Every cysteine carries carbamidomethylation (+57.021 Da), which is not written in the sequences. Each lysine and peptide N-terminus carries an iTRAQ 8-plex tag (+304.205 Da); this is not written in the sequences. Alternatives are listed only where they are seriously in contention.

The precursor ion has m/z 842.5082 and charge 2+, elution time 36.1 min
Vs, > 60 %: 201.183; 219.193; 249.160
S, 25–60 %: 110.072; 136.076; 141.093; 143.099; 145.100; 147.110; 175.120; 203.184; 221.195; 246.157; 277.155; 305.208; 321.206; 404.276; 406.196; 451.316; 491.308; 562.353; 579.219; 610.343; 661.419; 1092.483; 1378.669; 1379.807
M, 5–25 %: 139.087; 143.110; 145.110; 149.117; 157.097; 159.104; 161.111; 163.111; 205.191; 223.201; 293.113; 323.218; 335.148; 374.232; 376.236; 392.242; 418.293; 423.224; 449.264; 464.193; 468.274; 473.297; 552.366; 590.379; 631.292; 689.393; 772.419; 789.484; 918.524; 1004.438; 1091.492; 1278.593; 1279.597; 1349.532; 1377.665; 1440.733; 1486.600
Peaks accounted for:
451.32  y1 +K
552.37  y2 +T
392.24  b1 +S
449.26  b2 +G
562.35  b3 +L
661.42  b4 +V
789.48  b5 +Q
918.52  b6 +E
Proposed peptides:
  SGLVQETITK (90%)
Theoretical neutral mass: 1683.0028 Da
Error: -0.6 ppm
Protein: Uncharacterized protein (C7M84_016195, A0A423SNP5)
Precursor neutral mass: 1683.002 Da
Order not fixed by the main ion series: T7-I8

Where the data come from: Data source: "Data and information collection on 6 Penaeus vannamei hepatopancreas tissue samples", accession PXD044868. Taxonomy: Penaeus vannamei. The sample: material: hepatopancreas; treatment: white spot syndrome virus infection; time: 12 h post infection. Proteins were cut into peptides with trypsin. MS used: Q Exactive HF.